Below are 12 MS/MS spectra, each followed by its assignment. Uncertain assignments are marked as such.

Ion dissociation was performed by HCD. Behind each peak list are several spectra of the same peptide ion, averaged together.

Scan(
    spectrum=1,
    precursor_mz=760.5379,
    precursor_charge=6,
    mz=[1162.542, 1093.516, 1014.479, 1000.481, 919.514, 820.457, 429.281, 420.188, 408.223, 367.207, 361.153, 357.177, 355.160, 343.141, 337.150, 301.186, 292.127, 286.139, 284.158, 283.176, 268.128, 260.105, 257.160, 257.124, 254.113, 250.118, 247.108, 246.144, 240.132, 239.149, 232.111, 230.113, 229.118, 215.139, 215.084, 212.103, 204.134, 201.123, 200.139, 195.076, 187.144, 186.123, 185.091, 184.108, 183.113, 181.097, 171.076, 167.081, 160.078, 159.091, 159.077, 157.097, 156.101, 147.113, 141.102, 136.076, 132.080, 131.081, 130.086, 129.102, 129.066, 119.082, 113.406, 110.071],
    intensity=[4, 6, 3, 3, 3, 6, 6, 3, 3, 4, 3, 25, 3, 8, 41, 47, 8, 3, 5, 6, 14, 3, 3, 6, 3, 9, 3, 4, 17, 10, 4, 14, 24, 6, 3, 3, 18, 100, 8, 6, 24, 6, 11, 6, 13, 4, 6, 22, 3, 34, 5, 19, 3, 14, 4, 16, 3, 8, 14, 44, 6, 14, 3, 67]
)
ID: DIQMTQSPSTLSASVGDRVTITC(cam)SASSRVGYMHWYQQKPGK
ID confidence: 60%
Interpreted peaks:
201.123: a2
110.071: imm(H)
301.186: y3
129.102: y1-H2O
159.091: imm(W)
357.177: b3
187.144: int(TL-CO)
229.118: b2
167.081: int(SP-H2O)
157.097: int(VG)
204.134: y2
136.076: imm(Y)
147.113: y1
230.113: int(TQ)
130.086: y1-NH3
268.128: int(PST-H2O)
185.091: int(SP)
131.081: int(SA-CO)
292.127: int(YQ)
343.141: int(QMT-H2O)
186.123: y2-H2O
215.139: int(TL)
429.281: y4
283.176: y3-H2O
257.124: int(QQ)
159.077: int(SA)
284.158: y3-NH3
232.111: int(QM-CO)
361.153: int(QMT)
257.160: int(QK)
286.139: int(PST)
420.188: int(YQQ)
260.105: int(QM)
212.103: int(TQ-H2O)

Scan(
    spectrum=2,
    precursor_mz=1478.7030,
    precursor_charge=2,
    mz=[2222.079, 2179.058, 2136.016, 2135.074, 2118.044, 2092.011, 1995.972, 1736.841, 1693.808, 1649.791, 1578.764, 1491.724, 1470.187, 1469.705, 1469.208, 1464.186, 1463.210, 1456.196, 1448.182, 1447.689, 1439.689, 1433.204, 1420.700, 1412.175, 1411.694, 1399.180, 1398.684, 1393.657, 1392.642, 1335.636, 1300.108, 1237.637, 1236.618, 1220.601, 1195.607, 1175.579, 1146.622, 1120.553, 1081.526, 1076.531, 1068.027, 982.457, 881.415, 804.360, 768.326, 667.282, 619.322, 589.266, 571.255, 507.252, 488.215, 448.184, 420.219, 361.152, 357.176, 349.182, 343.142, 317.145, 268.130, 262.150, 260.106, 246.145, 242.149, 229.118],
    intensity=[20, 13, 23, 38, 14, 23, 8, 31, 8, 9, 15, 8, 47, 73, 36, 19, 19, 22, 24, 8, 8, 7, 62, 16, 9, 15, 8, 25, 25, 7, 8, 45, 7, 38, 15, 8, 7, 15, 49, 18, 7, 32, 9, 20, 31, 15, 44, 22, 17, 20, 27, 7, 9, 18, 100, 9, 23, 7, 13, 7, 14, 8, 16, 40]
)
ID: DIQMTQ(deam)SPSTLSASVGDRVTITC(cam)SASSR
ID confidence: 99%
Interpreted peaks:
357.176: b3
1469.705: parent-H2O++
1081.526: y10
1470.187: parent-NH3++
1237.637: y11
229.118: b2
1220.601: y11-NH3
982.457: y9
1736.841: y17-NH3
768.326: y7
488.215: b4
1393.657: y13-NH3 M+1
1392.642: y13-NH3
343.142: int(QMT-H2O)
589.266: b5
507.252: y5
2222.079: y22-NH3
1076.531: y21++
361.152: int(QMT)
571.255: b5-H2O
242.149: int(IQ)
1412.175: y27-H2O++
667.282: y6
1578.764: y15-NH3
260.106: int(QM)
349.182: y3
420.219: y4
881.415: y8
1649.791: y16-NH3
1175.579: y23-H2O++
1491.724: y14-NH3
1335.636: y12-NH3
262.150: y2
1068.027: y21-NH3++

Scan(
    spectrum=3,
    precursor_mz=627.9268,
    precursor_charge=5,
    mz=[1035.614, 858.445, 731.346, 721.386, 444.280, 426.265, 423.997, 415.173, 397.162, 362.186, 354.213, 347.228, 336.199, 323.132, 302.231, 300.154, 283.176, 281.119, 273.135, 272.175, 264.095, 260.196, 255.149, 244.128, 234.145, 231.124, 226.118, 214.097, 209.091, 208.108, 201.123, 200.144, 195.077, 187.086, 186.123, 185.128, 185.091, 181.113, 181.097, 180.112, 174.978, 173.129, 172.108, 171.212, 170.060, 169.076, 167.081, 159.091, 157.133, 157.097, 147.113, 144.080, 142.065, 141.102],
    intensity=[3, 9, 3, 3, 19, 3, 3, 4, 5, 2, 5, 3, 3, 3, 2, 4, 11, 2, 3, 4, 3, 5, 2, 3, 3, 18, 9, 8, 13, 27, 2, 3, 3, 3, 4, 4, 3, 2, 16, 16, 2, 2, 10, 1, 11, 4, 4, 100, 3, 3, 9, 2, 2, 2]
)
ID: QPPGKALEWLADIWWDDKKHYNPSLK
ID confidence: 90%
Interpreted peaks:
159.091: imm(W)
208.108: b2-H2O
444.280: y4
209.091: b2-NH3
283.176: int(PGK)
226.118: b2
147.113: y1
858.445: y7
354.213: int(PGKA)
260.196: y2
300.154: int(LAD)
167.081: int(PS-H2O)
185.128: int(AL)
186.123: int(GK)
415.173: int(HYN)
721.386: y6
157.133: int(AL-CO)
185.091: int(PS)
347.228: y3
157.097: int(PS-CO)
426.265: y4-H2O
244.128: int(DK)
173.129: int(SL-CO)
201.123: int(SL)

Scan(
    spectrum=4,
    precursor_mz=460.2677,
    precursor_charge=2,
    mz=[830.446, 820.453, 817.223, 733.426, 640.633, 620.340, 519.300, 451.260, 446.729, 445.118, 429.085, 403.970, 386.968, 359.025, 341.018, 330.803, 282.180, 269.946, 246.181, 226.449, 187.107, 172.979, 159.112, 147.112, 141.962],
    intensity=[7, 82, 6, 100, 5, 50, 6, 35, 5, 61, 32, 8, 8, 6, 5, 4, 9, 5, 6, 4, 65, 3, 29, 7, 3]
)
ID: VSLTC(cam)LVK
ID confidence: 99%
Interpreted peaks:
733.426: y6
820.453: y7
187.107: b2
620.340: y5
451.260: parent-H2O++
159.112: a2
282.180: b3-H2O
147.112: y1
519.300: y4
246.181: y2

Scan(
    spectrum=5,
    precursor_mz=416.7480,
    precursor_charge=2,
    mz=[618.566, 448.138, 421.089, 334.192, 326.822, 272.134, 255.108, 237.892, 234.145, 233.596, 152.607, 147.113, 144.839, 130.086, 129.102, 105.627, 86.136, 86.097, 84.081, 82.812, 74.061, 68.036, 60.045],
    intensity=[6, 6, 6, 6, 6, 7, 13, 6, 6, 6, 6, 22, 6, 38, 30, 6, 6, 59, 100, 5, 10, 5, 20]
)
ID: DRLTISK
ID confidence: 99%
Interpreted peaks:
84.081: imm(K-NH3)
86.097: imm(L/I)
130.086: y1-NH3
129.102: y1-H2O
147.113: y1
60.045: imm(S)
255.108: b2-NH3
74.061: imm(T)
272.134: b2
234.145: y2

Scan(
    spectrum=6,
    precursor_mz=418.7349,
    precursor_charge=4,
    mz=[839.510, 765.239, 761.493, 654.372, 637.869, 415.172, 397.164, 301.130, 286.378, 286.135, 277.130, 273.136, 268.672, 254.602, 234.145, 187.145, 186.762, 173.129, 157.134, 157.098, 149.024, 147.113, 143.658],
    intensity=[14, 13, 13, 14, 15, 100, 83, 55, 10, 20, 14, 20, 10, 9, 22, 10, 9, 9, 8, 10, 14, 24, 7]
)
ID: HYNPSLKDRLTISK
ID confidence: 90%
Interpreted peaks:
415.172: b3
397.164: b3-H2O
301.130: b2
147.113: y1
234.145: y2
273.136: a2
654.372: b11-H2O++

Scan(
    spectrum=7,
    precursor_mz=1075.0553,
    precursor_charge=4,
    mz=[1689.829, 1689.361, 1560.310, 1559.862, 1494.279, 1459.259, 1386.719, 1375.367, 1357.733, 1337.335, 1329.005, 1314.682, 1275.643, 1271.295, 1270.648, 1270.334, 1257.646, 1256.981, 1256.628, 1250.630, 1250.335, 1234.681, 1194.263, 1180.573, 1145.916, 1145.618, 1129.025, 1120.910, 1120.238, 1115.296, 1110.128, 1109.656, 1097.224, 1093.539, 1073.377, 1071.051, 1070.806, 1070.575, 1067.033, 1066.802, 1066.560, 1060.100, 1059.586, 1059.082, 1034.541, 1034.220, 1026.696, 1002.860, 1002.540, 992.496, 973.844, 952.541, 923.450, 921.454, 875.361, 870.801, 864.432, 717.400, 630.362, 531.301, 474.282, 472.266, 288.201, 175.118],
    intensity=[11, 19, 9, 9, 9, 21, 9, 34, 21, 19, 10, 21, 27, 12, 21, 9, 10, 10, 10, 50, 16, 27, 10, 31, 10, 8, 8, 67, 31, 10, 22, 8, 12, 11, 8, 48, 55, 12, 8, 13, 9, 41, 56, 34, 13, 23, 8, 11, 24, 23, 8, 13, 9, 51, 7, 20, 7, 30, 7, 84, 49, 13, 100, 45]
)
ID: Q(pyro)VTLRESGPALVKPTQTLTLTC(cam)TFSGFSLSTAGM(ox)SVGWIR
ID confidence: 90%
Interpreted peaks:
288.201: y2
531.301: y4
1059.586: b20++ M+1
1070.806: parent-NH3++++
921.454: y8
474.282: y3
1071.051: parent-NH3++++ M+1
175.118: y1
1060.100: b20++ M+2
1059.082: b20++
1180.573: y11
717.400: y6
1275.643: y12-H2O
1234.681: b12
1002.540: b19++
992.496: y9
1459.259: b27++
1337.335: b38+++
1093.539: y10
1194.263: b34+++
1494.279: b28-NH3++
630.362: y5
864.432: y7

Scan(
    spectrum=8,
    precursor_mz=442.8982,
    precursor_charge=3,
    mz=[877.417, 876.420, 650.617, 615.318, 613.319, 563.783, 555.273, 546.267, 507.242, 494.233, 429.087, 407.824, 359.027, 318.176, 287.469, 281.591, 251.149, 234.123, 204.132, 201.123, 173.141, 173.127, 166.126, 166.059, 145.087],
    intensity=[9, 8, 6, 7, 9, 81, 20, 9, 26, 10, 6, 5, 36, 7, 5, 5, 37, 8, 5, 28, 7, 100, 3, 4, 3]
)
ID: TVLHQDW(ox)LNGK
ID confidence: 90%
Next best: TVLH(ox)QDWLNGK, probability 5%
Too few site-determining ions to place the modification firmly.
Interpreted peaks (top candidate):
173.127: a2
563.783: y9++
251.149: int(LH)
201.123: b2
507.242: y8++
555.273: y9-NH3++
494.233: int(LHQD)
613.319: y10++
877.417: y7 M+1
876.420: y7
318.176: y3
204.132: y2

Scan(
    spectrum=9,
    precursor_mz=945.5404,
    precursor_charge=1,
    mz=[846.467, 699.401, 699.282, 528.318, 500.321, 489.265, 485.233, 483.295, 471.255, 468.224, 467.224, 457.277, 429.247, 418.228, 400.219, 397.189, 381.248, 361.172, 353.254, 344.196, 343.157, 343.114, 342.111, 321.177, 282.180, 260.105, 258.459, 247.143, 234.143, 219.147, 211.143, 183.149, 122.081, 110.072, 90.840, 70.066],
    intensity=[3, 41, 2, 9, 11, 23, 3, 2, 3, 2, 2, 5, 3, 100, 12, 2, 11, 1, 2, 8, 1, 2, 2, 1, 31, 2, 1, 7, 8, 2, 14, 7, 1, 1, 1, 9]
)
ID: VFPLAPSSK
ID confidence: 99%
Interpreted peaks:
418.228: y4
699.401: y7
282.180: int(PLA)
489.265: y5
211.143: int(PL)
400.219: y4-H2O
500.321: a5
528.318: b5
70.066: imm(P)
234.143: y2
344.196: b3
183.149: int(PL-CO)
247.143: b2
457.277: b4
846.467: y8
429.247: int(FPLA)
471.255: y5-H2O
219.147: a2
343.157: int(APSS)
321.177: y3

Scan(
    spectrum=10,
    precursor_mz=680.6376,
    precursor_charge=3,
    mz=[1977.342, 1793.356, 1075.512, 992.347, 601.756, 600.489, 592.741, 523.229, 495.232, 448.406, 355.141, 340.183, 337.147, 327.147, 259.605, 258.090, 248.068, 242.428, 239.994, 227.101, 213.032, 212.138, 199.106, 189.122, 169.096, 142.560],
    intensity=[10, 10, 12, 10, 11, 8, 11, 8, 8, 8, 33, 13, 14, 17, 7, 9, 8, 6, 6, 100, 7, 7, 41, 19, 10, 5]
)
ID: SC(cam)DKTHTC(cam)PPC(cam)PAPELLG
ID confidence: 60%
Interpreted peaks:
189.122: y2
592.741: b10++
248.068: b2

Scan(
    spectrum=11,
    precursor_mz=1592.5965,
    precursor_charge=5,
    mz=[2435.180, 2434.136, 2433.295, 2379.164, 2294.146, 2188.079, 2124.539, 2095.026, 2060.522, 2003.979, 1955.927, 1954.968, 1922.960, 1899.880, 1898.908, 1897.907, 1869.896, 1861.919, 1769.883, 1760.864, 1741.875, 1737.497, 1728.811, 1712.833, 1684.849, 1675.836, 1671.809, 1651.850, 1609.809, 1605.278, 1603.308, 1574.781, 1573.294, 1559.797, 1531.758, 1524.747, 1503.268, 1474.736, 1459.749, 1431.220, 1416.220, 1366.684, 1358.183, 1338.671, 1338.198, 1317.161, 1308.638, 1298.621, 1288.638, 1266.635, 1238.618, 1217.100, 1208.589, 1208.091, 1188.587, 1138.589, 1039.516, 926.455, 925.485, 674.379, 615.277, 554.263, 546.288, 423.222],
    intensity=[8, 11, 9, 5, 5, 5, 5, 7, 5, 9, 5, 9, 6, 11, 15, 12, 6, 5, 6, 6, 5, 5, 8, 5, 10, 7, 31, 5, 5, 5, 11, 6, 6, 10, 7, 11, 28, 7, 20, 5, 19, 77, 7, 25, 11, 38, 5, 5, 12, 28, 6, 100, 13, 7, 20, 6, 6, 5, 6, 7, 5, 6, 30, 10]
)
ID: STSGGTAALGCLVKDYFPEPVTVSWNSGALTSGVHTFPAVLQSSGLYSLSSVVTVPSSSLGTQTYIC(cam)NVNHKPSNTK
ID confidence: 90%
Interpreted peaks:
1217.100: y22++
1366.684: y25++
1317.161: y24++
1671.809: b17
546.288: y5
1266.635: y23++
1503.268: y28++
1459.749: y27++
1416.220: y26++
1898.908: b19 M+1
1208.589: y22-NH3++
1897.907: b19
1524.747: b16
1603.308: y30++
1559.797: y29++
423.222: int(PEPV)
1684.849: y31++
1675.836: y14
1358.183: y25-NH3++
674.379: y6
1208.091: y22-H2O++
925.485: y8
1869.896: b37++
1769.883: y33++
1574.781: y13
1760.864: y33-H2O++
1138.589: y10
554.263: int(KDYF)
615.277: b8-H2O
2294.146: b23
1308.638: y24-NH3++
1298.621: y11

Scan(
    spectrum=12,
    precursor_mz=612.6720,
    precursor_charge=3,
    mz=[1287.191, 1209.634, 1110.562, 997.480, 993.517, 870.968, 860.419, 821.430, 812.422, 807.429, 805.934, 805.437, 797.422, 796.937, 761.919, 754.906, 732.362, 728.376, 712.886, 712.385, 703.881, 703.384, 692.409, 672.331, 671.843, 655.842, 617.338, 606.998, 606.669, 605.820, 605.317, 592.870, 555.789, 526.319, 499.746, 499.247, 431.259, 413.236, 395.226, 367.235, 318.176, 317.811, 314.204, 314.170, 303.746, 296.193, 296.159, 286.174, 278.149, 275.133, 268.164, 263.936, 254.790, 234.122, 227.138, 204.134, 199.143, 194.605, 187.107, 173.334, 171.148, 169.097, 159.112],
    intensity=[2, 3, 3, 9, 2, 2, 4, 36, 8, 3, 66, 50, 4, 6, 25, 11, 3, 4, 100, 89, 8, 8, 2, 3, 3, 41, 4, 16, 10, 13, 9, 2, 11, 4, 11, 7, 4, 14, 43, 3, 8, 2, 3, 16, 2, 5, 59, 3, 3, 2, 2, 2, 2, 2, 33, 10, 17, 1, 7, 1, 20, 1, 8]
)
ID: V(fo)VSVLTVLHQDWLNGK
ID confidence: 99%
Interpreted peaks:
712.886: y12++ M+1
712.385: y12++
805.934: y14++ M+1
296.159: b3-H2O
805.437: y14++
395.226: b4-H2O
655.842: y11++
227.138: b2
761.919: y13++
199.143: a2
606.998: parent-NH3+++
314.170: b3
413.236: b4
605.820: y10++ M+1
555.789: y9++
606.669: parent-H2O+++
204.134: y2
997.480: y8
605.317: y10++
703.881: y12-NH3++
703.384: b12++
318.176: y3
499.247: y8++
187.107: y2-NH3
296.193: int(VLT-H2O)
617.338: y5
526.319: b5
860.419: y7
431.259: y4
286.174: a3
314.204: int(VLT)
1110.562: y9
732.362: y6
1209.634: y10